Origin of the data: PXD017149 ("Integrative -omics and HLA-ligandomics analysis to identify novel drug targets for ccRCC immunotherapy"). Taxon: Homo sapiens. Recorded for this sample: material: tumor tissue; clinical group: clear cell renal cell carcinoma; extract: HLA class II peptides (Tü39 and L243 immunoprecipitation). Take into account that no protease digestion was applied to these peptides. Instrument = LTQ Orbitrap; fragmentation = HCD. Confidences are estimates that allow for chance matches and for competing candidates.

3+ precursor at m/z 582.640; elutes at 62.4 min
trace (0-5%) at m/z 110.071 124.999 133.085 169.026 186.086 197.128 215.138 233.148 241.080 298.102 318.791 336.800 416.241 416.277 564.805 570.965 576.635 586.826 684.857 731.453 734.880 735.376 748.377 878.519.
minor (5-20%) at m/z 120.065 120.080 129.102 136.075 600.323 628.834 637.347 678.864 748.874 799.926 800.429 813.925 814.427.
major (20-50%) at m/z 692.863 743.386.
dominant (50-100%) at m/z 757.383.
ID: QTRRWWTLAGQEIT
Reliability: 90%
Lower-ranked matches: none
Modified residues: none
Bond coverage: 6 of 13
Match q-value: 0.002
From protein: Stabilin-1 (STAB1, Q9NY15)
Species: Homo sapiens
Identified fragments: 757.383 (b_12++); 692.863 (b_11++); 120.065 (y_1); 600.323 (b_9++); 628.834 (b_10++); 814.427 (y_8-H2O); 813.925 (b_13++); 748.874 (b_12-NH3++); 748.377 (b_12-H2O++); 215.138 (y_2-H2O); 564.805 (b_8++); 233.148 (y_2); 576.635 (parent-H2O+++); 186.086 (internal GQ)